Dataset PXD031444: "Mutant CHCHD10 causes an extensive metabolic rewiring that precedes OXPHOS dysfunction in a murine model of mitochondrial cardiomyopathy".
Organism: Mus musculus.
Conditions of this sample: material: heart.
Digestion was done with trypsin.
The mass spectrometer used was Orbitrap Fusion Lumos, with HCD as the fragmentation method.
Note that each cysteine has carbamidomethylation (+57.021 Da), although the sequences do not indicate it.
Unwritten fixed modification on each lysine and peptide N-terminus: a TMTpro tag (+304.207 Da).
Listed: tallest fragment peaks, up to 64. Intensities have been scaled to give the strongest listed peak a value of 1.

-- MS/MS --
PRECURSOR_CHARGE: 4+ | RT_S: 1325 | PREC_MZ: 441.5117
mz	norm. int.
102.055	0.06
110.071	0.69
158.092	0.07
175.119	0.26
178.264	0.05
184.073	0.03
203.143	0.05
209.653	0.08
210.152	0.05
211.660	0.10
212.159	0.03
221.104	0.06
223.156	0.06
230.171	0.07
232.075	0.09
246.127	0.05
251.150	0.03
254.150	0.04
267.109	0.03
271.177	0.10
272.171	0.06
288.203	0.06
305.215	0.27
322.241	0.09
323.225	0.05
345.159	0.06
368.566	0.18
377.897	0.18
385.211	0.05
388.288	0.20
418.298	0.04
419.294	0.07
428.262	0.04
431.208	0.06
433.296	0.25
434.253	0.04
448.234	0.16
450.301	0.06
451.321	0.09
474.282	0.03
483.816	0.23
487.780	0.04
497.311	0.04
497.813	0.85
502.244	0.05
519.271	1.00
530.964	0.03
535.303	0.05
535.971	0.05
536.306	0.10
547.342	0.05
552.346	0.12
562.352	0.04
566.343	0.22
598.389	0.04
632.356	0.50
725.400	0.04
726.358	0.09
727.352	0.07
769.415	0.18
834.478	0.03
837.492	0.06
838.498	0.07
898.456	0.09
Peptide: QKEHIACLR
Assignment confidence: secure
Competing matches: n/a
Formula: C64[13C]14H133N19[15N]4O20S | Monoisotopic mass: 1762.0169 Da | Error: +0.4 ppm | Intensity explained: 67% | Protein: Leucine-rich repeat flightless-interacting protein 2 (Lrrfip2, A0A668KLE1) | Position in protein: 494-502 | Neutral mass: 1762.018 Da
Matched peaks: 519.271: y4; 497.813: b3++; 110.071: immonium H; 632.356: y5; 305.215: cleaved tag; 175.119: y1; 433.296: b2++; 566.343: b4++; 769.415: y6; 377.897: b4+++; 448.234: y3; 271.177: y2-NH3; 232.075: int. AC; 898.456: y7; 158.092: y1-NH3; 223.156: int. HI-CO; 102.055: immonium E; 288.203: y2; 345.159: int. IAC; 431.208: y3-NH3; 385.211: y6++; 502.244: y4-NH3; 562.352: int. KE; 267.109: int. EH; 251.150: int. HI